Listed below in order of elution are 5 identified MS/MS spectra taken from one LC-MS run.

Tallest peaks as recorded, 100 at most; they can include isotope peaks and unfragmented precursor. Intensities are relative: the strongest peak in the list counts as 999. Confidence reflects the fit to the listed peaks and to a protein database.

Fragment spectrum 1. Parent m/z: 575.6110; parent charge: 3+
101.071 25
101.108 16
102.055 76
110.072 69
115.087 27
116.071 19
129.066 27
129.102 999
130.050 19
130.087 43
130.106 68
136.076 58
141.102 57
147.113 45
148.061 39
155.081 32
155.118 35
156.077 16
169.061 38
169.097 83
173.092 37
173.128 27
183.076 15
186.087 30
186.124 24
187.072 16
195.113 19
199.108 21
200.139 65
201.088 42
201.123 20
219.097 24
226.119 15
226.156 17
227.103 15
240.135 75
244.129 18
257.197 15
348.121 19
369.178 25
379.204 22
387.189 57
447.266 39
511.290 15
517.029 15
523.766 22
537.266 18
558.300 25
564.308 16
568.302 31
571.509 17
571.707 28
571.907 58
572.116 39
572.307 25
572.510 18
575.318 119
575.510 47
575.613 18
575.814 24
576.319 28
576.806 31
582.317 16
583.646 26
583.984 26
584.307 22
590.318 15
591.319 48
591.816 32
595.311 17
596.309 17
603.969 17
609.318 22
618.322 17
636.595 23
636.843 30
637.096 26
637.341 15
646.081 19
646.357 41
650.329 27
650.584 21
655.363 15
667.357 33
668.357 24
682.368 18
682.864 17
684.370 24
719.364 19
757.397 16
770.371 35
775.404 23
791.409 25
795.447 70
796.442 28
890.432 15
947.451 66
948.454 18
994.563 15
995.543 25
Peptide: GQKDSYVGDEAQSKRG
Probability correct: 0.90
Lower-ranked matches: n/a
Formula: C70H113N23O28; Mass error: -0.8 ppm
Assigned peaks: imm(Q) (101.071); imm(K) (101.108); imm(E) (102.055); imm(Y) (136.076); b2-NH3 (169.061); b2 (186.087); y7-H2O^2 (379.204); y4 (447.266); y10^2 (523.766); y5-NH3 (558.300); p^3 (575.613); y6 (646.357); y7-H2O (757.397); y14^2 (770.371); y7 (775.404); y8 (890.432); y9 (947.451); y9 13C (948.454)

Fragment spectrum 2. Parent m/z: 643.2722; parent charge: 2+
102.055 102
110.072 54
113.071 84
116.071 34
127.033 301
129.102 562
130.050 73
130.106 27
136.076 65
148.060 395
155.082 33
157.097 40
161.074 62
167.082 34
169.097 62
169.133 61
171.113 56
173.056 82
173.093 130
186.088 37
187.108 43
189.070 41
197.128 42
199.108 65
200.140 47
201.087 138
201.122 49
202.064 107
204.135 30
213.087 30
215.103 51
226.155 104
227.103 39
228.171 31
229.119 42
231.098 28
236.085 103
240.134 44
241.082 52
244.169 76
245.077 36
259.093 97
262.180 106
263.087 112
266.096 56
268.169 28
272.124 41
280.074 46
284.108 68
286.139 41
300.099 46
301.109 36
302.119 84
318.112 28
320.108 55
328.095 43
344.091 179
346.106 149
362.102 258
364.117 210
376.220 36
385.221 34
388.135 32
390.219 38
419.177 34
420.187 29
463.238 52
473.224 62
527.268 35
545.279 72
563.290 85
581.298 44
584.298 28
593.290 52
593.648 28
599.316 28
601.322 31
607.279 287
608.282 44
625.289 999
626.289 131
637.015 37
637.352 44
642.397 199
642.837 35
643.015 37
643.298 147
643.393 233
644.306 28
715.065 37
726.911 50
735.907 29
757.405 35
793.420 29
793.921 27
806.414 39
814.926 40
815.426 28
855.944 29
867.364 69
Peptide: GMGQKDSYVGDE
Probability correct: 0.90
Lower-ranked matches: n/a
Formula: C52H80N14O22S; Mass error: +0.5 ppm
Assigned peaks: imm(E) (102.055); y1-H2O (130.050); imm(Y) (136.076); y1 (148.060); a2 (161.074); b2 (189.070); y2-H2O (245.077); y2 (263.087); y3 (320.108); y4 (419.177); b8 (867.364)

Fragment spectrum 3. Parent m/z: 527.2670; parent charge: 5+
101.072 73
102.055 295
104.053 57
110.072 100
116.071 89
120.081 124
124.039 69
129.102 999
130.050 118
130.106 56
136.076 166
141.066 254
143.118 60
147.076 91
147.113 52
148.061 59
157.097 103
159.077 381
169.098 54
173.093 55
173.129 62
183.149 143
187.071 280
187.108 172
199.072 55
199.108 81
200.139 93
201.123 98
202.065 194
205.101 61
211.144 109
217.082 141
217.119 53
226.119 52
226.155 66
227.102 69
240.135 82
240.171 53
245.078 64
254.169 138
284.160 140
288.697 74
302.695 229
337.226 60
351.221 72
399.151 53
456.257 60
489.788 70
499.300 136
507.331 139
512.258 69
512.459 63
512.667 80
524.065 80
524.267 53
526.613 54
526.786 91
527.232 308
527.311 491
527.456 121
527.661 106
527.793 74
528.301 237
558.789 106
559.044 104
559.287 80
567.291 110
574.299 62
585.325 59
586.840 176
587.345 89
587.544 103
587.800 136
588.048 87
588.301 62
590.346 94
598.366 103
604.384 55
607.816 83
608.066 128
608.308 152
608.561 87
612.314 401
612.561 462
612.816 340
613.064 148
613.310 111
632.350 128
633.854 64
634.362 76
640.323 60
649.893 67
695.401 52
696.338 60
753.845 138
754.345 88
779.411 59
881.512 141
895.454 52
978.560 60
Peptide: GEVDRKLAEKDEEMEQIKRNSQ
Probability correct: 0.90
Lower-ranked matches: n/a
Formula: C107H182N34O41S; Mass error: +2.4 ppm
Assigned peaks: imm(Q) (101.072); imm(E) (102.055); imm(M) (104.053); y1-NH3 (130.050); y1 (147.076); a2 (159.077); b2 (187.071); y2-NH3 (217.082); y9^2 (567.291); y5 (632.350); y11^2 (696.338); y12^2 (753.845); y12^2 13C (754.345)

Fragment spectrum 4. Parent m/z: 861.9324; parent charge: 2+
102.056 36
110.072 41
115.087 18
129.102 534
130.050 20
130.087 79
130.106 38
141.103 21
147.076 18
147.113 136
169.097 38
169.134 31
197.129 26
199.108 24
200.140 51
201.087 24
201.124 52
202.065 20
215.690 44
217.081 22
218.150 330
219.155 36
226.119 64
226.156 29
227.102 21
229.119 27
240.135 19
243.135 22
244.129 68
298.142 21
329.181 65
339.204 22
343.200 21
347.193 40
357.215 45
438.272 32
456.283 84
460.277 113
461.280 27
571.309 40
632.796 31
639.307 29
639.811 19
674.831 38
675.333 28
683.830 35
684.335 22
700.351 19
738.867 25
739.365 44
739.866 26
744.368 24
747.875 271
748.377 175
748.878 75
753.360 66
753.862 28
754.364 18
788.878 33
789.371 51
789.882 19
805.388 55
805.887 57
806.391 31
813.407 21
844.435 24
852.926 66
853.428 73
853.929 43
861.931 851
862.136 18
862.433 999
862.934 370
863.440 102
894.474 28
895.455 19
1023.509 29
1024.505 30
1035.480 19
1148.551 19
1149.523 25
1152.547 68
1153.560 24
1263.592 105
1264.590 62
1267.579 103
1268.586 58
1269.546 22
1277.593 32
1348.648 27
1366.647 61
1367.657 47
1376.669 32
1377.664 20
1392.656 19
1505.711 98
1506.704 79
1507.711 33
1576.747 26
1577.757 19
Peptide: IDKVDEERYDLEAK
Probability correct: 0.99
Lower-ranked matches: n/a
Formula: C74H119N19O28; Mass error: +1.8 ppm
Assigned peaks: imm(E) (102.056); y1-H2O (129.102); y1-NH3 (130.087); y1-H2O 13C (130.106); y1 (147.113); y2-H2O (200.140); internal EA (201.087); a2 (201.124); y2 (218.150); y2 13C (219.155); b2 (229.119); internal LE (243.135); internal DK (244.129); y3-H2O (329.181); b3-H2O (339.204); internal DKV (343.200); y3 (347.193); b3 (357.215); b4-H2O (438.272); b4 (456.283); y4 (460.277); y4 13C (461.280); b5 (571.309); y11^2 (683.830); y11^2 13C (684.335); b6 (700.351); y12-H2O^2 (738.867); y12-NH3^2 (739.365); y12-NH3^2 13C (739.866); y12^2 (747.875); y12^2 13C (748.377); y12^2 13C2 (748.878); b12^2 (753.360); b12^2 13C (753.862); b12^2 13C2 (754.364); b13^2 (788.878); y13^2 (805.388); y13^2 13C (805.887); y13^2 13C2 (806.391); p-H2O^2 (852.926); p-H2O^2 13C (853.428); p-H2O^2 13C2 (853.929); p^2 (861.931); p^2 13C (862.433); p^2 13C2 (862.934); p^2 13C3 (863.440); y7 (894.474); y8 (1023.509); y8 13C (1024.505); b9 (1148.551); y9 (1152.547); y9 13C (1153.560); b10 (1263.592); b10 13C (1264.590); y10 (1267.579); y10 13C (1268.586); y11-H2O (1348.648); y11 (1366.647); y11 13C (1367.657); b11 (1376.669); b11 13C (1377.664); b12 (1505.711); b12 13C (1506.704); b12 13C2 (1507.711); b13 (1576.747); b13 13C (1577.757)

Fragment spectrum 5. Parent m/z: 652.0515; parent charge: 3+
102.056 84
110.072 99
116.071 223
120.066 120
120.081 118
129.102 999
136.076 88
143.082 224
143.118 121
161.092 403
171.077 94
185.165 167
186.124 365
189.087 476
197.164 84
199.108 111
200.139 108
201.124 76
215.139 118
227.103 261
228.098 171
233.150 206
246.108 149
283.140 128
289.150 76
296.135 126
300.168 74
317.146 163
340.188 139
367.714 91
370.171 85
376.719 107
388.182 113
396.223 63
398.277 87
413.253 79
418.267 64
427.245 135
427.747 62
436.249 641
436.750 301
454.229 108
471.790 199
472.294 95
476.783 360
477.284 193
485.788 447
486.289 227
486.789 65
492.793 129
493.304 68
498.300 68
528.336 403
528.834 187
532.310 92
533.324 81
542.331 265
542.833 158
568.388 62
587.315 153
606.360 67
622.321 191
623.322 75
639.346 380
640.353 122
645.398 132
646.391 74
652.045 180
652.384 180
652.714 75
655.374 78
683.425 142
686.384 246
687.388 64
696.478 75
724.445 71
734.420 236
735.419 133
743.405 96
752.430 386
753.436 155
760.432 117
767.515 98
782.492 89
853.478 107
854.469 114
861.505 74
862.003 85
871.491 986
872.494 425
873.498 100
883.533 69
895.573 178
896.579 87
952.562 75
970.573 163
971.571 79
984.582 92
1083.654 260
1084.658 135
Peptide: STGAAKAVGKVIPELNGKLT
Probability correct: 0.99
Lower-ranked matches: n/a
Formula: C86H152N24O27; Mass error: +3.5 ppm
Assigned peaks: y1-H2O (102.056); y1 (120.066); internal AA (143.082); a2 (161.092); b2-H2O (171.077); internal GK (186.124); b2 (189.087); internal PE-CO (199.108); internal AK (200.139); y4-NH3^2 (201.124); y2-H2O (215.139); internal PE (227.103); b3-H2O (228.098); y2 (233.150); b3 (246.108); a4 (289.150); internal NGK (300.168); b4 (317.146); internal IPE (340.188); b5-H2O (370.171); b5 (388.182); internal GKVI (398.277); internal LNGK (413.253); y4 (418.267); b10-H2O^2 (427.245); b10-H2O^2 13C (427.747); b10^2 (436.249); b10^2 13C (436.750); internal PELN (454.229); b11-H2O^2 (476.783); b11-H2O^2 13C (477.284); b11^2 (485.788); b11^2 13C (486.289); b11^2 13C2 (486.789); y9^2 (492.793); y5 (532.310); b12-H2O^2 (533.324); b12^2 (542.331); b12^2 13C (542.833); b7 (587.315); internal PELNGK (639.346); internal PELNGK 13C (640.353); y6 (645.398); b14^2 (655.374); b8 (686.384); b8 13C (687.388); b9 (743.405); b16-NH3^2 (760.432); b10-H2O (853.478); b10-NH3 (854.469); b18^2 (861.505); b18^2 13C (862.003); b10 (871.491); b10 13C (872.494); b10 13C2 (873.498); y18^2 (883.533); b11-H2O (952.562); b11 (970.573); b11 13C (971.571); y9 (984.582); b12 (1083.654); b12 13C (1084.658)

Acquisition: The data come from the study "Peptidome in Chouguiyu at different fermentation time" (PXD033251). Sampled organism(s): Siniperca chuatsi. Conditions of this sample: material: fermented fish (Chouguiyu); treatment: spontaneous fermentation; time: 8 days fermentation; extract: peptide extract (0.01 M HCl, ethanol deproteinised). Digestion protocol: none (no protease). Measured on Q Exactive HF (HCD).